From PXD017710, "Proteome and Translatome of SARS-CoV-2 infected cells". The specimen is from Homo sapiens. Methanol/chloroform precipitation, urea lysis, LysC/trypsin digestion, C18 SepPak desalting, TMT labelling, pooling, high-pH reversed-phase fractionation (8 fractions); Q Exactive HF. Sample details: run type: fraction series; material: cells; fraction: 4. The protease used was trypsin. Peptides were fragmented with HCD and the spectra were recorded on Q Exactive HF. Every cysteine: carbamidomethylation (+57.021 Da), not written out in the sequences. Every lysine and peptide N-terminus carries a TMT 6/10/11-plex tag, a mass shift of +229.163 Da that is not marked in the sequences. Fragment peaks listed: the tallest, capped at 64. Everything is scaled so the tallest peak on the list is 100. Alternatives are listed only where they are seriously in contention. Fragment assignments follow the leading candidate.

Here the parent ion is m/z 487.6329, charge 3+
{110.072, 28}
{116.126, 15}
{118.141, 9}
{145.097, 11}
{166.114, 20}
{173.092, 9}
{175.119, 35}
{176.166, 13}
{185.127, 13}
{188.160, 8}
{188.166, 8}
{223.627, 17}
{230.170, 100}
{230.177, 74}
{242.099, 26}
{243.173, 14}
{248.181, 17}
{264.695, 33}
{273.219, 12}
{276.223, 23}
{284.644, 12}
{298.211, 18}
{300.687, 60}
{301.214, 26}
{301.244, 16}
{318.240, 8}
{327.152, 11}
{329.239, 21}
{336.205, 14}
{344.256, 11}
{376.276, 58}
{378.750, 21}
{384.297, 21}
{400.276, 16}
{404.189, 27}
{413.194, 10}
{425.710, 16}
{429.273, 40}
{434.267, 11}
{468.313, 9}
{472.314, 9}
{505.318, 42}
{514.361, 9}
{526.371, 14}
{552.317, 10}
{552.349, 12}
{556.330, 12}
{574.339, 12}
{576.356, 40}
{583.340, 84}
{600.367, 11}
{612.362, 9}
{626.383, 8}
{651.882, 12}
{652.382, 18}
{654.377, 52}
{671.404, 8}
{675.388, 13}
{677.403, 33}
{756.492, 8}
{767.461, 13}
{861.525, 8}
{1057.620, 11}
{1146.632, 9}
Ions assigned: 376.28 is y1 +K, 505.32 is y2 +E, 576.36 is y3 +A, 677.40 is y4 +T, 861.53 is y6 +AL, 329.24 is b1 +V, 243.17 is b2^2 +R, 600.37 is b3 +D, 300.69 is b3^2, 671.40 is b4 +A, 336.21 is b4^2, 468.31 is b2-NH3, 583.34 is b3-NH3, 654.38 is b4-NH3, 767.46 is b5-NH3, 434.27 is b6-H2O^2, 301.24 is a1, 230.17 is whole tag
Top hit: VRDALTAEK (firm)
Mods: only the fixed ones
Molecular formula: C58[13C]8H115N15[15N]2O19
Monoisotopic mass: 1459.8764 Da
Mass error: +0.3 ppm
Species: Homo sapiens